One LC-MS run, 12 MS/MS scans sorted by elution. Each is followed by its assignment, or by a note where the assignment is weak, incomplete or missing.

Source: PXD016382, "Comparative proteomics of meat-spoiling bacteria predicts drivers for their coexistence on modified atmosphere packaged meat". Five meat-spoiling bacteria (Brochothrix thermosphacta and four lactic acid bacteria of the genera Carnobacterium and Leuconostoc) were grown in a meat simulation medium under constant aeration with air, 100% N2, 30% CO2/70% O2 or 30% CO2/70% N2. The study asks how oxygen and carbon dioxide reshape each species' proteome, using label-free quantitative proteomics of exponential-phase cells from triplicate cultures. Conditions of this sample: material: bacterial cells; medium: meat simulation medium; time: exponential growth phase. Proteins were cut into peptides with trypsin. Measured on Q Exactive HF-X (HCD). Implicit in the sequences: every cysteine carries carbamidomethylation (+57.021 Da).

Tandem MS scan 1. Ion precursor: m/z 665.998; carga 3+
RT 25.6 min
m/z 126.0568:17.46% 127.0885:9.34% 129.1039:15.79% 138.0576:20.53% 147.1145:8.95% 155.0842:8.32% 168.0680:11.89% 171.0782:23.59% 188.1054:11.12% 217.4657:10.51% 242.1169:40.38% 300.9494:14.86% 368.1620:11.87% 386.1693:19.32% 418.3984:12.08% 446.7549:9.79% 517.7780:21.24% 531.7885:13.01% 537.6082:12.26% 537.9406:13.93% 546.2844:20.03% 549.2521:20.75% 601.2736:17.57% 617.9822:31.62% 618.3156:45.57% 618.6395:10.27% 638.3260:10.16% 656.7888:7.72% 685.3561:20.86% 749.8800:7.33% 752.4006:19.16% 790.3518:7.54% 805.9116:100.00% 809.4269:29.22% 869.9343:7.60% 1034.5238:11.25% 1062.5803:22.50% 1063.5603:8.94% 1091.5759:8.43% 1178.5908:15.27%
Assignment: no peptide assigned

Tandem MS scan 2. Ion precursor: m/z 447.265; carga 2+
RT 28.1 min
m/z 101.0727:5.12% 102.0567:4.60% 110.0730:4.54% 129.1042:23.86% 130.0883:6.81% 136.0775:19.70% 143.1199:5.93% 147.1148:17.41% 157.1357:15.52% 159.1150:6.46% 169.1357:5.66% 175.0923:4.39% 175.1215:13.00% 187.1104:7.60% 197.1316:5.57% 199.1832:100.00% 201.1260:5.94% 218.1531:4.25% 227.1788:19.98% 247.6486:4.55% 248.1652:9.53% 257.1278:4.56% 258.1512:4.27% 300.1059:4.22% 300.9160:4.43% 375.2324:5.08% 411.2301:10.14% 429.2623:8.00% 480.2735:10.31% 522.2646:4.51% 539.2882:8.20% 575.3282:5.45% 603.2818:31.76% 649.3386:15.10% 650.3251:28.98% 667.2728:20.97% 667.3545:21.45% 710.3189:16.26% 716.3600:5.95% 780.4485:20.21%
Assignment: IIQQYTK 0.90
Mods: none; Theoretical neutral mass: 892.5018 Da; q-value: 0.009; Order not shown by the fragments: none
Ion assignments: y1 at 147.1148, y2 at 248.1652, y3 at 411.2301, y4 at 539.2882, y5 at 667.3545, b2 at 227.1788, y1-H2O at 129.1042, y1-NH3 at 130.0883, y4-NH3 at 522.2646, y5-H2O at 649.3386, y5-NH3 at 650.3251, a2 at 199.1832, int(QQ) at 257.1278, immonium Q at 101.0727, immonium Y at 136.0775

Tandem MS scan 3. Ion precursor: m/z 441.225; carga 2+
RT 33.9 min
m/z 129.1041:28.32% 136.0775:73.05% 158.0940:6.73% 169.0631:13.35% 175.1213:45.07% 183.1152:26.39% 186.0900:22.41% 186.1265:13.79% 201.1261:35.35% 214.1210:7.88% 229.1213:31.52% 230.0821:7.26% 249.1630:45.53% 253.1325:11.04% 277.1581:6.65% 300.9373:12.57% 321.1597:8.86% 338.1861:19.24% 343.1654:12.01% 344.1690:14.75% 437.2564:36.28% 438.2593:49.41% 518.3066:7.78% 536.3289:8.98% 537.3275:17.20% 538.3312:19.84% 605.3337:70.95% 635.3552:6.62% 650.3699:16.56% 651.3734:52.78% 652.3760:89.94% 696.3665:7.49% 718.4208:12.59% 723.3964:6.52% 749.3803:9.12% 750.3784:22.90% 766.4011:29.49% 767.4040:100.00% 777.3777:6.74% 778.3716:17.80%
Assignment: none found

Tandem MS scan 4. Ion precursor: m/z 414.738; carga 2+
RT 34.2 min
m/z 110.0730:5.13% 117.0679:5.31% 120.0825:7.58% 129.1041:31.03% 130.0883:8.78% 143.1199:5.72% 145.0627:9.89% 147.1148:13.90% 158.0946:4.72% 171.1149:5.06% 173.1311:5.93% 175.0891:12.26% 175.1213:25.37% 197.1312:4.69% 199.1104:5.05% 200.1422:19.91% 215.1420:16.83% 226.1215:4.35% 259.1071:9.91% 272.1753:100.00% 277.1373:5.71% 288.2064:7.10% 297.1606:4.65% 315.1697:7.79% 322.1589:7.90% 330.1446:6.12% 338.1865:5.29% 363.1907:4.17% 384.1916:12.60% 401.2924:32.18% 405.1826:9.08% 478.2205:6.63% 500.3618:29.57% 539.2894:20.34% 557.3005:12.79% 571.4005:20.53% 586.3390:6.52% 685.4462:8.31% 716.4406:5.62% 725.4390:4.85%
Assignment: unknown

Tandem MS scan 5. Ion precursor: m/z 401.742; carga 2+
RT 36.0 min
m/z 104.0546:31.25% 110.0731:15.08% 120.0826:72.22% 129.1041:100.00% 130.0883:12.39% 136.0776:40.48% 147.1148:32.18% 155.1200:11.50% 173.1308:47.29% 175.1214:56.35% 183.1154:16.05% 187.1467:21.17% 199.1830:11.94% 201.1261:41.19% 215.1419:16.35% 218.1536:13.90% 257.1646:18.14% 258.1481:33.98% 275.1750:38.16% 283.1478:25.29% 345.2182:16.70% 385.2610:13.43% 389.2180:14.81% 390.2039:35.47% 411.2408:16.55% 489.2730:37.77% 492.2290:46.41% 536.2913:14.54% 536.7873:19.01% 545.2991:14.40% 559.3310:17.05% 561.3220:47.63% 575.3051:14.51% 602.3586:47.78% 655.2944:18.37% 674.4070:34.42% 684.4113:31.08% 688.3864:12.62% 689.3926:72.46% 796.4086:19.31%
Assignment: LSLVDQK 0.99
Mods: none; Theoretical neutral mass: 801.4596 Da; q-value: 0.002; Order not shown by the fragments: none
Ion assignments: y1 at 147.1148, y2 at 275.1750, y3 at 390.2039, y4 at 489.2730, y5 at 602.3586, y6 at 689.3926, b2 at 201.1261, y1-H2O at 129.1041, y1-NH3 at 130.0883, y2-H2O at 257.1646, y2-NH3 at 258.1481, b2-H2O at 183.1154, a2 at 173.1308

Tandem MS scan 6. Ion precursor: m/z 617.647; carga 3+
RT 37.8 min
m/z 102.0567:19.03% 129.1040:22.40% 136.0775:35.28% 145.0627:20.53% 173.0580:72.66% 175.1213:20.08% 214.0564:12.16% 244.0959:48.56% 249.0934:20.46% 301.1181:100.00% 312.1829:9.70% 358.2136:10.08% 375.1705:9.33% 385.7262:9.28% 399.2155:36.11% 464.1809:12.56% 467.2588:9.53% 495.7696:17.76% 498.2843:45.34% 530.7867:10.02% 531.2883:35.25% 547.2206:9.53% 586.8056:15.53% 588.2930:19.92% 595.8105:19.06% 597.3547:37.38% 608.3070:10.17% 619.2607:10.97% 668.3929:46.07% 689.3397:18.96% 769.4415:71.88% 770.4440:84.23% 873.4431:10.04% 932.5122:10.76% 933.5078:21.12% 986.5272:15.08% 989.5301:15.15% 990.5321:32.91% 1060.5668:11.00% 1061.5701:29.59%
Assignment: AKDQLDYTNLTGNNQR 0.60
Ion assignments: y1 at 175.1213, y5 at 588.2930, y6 at 689.3397, immonium Y at 136.0775

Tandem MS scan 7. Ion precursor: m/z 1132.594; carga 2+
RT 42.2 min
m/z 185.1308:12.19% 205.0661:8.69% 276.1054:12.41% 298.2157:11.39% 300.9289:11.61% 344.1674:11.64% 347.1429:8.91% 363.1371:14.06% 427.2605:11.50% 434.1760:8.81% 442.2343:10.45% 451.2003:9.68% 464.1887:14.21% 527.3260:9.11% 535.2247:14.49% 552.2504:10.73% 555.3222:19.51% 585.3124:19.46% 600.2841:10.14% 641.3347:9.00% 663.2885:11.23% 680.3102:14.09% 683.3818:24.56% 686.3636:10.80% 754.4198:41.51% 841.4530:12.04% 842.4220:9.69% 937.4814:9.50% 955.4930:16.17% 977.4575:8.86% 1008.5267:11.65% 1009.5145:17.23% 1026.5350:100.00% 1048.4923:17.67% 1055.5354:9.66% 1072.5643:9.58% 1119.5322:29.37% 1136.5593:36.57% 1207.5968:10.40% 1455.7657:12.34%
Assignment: not identified

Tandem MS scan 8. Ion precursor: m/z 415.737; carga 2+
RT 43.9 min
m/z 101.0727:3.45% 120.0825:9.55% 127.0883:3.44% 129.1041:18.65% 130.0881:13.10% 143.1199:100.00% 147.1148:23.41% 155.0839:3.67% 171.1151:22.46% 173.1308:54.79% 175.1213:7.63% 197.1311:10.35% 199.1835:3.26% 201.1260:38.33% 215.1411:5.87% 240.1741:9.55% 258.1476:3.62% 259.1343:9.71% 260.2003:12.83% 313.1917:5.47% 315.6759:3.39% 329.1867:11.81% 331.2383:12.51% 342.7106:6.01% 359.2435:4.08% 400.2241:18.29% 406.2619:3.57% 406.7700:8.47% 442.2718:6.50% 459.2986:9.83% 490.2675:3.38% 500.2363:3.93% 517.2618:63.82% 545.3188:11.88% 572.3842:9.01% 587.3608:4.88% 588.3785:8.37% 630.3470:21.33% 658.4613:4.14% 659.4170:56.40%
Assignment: unassigned

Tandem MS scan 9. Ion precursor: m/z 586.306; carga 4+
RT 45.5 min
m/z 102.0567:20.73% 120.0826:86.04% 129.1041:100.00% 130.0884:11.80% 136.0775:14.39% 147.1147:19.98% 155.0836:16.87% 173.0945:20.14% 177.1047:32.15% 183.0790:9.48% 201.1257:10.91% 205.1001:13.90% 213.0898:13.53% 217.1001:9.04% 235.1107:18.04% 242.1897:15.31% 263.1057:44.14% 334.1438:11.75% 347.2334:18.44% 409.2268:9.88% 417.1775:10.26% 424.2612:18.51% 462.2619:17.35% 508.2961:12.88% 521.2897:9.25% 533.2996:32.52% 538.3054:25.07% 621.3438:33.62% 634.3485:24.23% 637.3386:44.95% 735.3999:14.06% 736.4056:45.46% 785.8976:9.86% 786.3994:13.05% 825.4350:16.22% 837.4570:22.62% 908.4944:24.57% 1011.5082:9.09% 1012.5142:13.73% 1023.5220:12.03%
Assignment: none found

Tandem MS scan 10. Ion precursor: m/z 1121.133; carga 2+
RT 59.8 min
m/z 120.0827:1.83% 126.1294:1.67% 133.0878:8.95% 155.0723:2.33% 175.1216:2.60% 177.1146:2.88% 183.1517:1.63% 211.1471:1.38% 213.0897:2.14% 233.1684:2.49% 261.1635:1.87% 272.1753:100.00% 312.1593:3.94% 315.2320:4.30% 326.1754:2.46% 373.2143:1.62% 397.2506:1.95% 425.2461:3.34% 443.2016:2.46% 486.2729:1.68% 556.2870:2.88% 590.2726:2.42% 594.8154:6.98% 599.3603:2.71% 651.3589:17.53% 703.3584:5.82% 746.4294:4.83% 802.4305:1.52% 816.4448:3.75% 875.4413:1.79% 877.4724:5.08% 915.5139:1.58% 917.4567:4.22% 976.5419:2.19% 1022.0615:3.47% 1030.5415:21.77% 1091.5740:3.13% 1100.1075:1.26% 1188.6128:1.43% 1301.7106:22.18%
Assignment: not identified

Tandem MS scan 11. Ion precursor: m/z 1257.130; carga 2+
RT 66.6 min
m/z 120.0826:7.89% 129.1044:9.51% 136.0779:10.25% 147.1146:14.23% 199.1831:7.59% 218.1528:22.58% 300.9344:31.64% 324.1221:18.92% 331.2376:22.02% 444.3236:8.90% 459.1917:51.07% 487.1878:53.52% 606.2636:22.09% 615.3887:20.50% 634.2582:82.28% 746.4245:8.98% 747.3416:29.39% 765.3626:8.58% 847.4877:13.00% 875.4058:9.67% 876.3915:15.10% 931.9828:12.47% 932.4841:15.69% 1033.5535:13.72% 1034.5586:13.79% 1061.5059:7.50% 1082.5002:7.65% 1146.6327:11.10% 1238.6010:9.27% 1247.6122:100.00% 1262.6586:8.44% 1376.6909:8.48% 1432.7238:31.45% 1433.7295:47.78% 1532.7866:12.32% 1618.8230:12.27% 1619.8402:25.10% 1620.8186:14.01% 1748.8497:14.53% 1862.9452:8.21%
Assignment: unidentified

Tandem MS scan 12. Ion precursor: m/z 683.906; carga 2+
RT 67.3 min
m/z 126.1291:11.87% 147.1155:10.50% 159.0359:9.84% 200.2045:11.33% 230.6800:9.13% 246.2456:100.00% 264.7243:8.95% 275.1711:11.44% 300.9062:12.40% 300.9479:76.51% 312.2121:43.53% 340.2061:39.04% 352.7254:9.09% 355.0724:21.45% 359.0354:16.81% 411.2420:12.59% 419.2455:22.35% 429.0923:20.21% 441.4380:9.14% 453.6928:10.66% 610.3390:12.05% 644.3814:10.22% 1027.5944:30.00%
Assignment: none found